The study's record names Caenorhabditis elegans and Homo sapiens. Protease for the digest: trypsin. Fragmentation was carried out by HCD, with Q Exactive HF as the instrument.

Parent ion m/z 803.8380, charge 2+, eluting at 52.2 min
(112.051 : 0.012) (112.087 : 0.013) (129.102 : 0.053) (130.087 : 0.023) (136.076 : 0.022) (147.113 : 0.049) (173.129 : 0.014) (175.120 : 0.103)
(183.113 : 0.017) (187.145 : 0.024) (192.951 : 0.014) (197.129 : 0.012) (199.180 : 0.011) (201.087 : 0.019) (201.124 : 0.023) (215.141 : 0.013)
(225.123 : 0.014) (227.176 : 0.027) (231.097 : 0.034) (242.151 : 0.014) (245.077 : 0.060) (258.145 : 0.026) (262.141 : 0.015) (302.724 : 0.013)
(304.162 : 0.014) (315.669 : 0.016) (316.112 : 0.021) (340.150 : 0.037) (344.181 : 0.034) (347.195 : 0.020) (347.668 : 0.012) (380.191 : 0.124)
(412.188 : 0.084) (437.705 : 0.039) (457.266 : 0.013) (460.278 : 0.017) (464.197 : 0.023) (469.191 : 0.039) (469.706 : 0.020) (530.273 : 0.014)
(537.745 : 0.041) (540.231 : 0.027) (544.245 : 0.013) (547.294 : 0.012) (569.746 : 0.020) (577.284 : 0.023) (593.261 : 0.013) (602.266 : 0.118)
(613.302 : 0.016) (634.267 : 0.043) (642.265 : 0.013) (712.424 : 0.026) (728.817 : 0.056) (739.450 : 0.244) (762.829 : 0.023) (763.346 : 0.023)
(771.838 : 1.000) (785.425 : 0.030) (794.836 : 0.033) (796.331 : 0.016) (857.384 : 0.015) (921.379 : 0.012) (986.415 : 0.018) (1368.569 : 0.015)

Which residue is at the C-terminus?
Residue: arginine (R).

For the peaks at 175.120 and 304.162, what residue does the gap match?
The spacing comes out at 129.042. That corresponds to glutamate (E), residue mass 129.043.

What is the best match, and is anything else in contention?
1. [Gln->pyro-Glu]-QLDEAEDEM[Oxidation]SRER: firm, 99%

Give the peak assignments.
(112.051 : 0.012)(unknown) (112.087 : 0.013)(Imm-R-NH3) (129.102 : 0.053)(unknown) (130.087 : 0.023)(unknown) (136.076 : 0.022)(unknown) (147.113 : 0.049)(unknown) (173.129 : 0.014)(unknown) (175.120 : 0.103)(y1)
(183.113 : 0.017)(unknown) (187.145 : 0.024)(unknown) (192.951 : 0.014)(unknown) (197.129 : 0.012)(a2) (199.180 : 0.011)(unknown) (201.087 : 0.019)(unknown) (201.124 : 0.023)(unknown) (215.141 : 0.013)(unknown)
(225.123 : 0.014)(b2) (227.176 : 0.027)(unknown) (231.097 : 0.034)(unknown) (242.151 : 0.014)(unknown) (245.077 : 0.060)(unknown) (258.145 : 0.026)(unknown) (262.141 : 0.015)(unknown) (302.724 : 0.013)(unknown)
(304.162 : 0.014)(y2) (315.669 : 0.016)(unknown) (316.112 : 0.021)(unknown) (340.150 : 0.037)(b3) (344.181 : 0.034)(unknown) (347.195 : 0.020)(unknown) (347.668 : 0.012)(unknown) (380.191 : 0.124)(y6-CH4SO²⁺)
(412.188 : 0.084)(y6²⁺) (437.705 : 0.039)(y7-CH4SO²⁺) (457.266 : 0.013)(unknown) (460.278 : 0.017)(unknown) (464.197 : 0.023)(unknown) (469.191 : 0.039)(b4) (469.706 : 0.020)(y7²⁺) (530.273 : 0.014)(y4-NH3)
(537.745 : 0.041)(y9-CH4SO²⁺) (540.231 : 0.027)(b5) (544.245 : 0.013)(unknown) (547.294 : 0.012)(y4) (569.746 : 0.020)(y9²⁺) (577.284 : 0.023)(unknown) (593.261 : 0.013)(unknown) (602.266 : 0.118)(y10-CH4SO²⁺)
(613.302 : 0.016)(unknown) (634.267 : 0.043)(y10²⁺) (642.265 : 0.013)(unknown) (712.424 : 0.026)(unknown) (728.817 : 0.056)(unknown) (739.450 : 0.244)(unknown) (762.829 : 0.023)(unknown) (763.346 : 0.023)(unknown)
(771.838 : 1.000)(p-CH4SO²⁺) (785.425 : 0.030)(unknown) (794.836 : 0.033)(p-H2O²⁺) (796.331 : 0.016)(unknown) (857.384 : 0.015)(unknown) (921.379 : 0.012)(y7-NH3) (986.415 : 0.018)(unknown) (1368.569 : 0.015)(unknown)

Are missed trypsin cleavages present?
1 left uncut: after R11.